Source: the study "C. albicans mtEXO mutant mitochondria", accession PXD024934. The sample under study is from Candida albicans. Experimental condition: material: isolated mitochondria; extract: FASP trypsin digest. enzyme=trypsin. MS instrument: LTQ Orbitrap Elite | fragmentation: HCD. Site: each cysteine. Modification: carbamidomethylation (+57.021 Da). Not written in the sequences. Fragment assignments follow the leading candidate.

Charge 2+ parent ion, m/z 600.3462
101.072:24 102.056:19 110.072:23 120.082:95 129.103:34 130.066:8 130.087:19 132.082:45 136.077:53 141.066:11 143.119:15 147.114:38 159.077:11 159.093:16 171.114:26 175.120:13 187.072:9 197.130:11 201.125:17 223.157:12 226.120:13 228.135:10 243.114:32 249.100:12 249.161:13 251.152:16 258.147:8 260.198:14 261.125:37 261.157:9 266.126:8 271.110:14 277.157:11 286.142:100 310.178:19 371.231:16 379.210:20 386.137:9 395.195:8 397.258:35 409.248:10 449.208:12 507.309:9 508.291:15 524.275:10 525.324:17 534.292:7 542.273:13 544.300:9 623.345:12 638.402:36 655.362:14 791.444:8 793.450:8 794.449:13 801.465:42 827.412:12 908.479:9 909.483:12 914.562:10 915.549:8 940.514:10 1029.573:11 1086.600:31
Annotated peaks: 286.14 b3 | 136.08 immonium Y | 801.47 y6 | 147.11 y1 | 638.40 y5 | 397.26 y3 | 129.10 y1-18 | 1086.60 y9 | 171.11 b2 | 101.07 immonium Q | 110.07 immonium H | 379.21 IQH internal | 130.09 y1-17 | 508.29 y4-17 | 143.12 a2 | 260.20 y2 | 542.27 YIQH internal | 449.21 GDLY internal | 1029.57 y8 | 507.31 y4-18 | 258.15 a3
Best match: IGDLYIQHIK (0.99)
Mods: none | Precursor mass error: +5.7 ppm | Intensity explained: 47% | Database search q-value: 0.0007 | From protein: F1F0 ATP synthase subunit h (ATP14, A0A1D8PHL7) | Residues: 24-33 | Organism: Candida albicans | Measured neutral mass: 1198.678 Da | Cleavage: one end was not made by the enzyme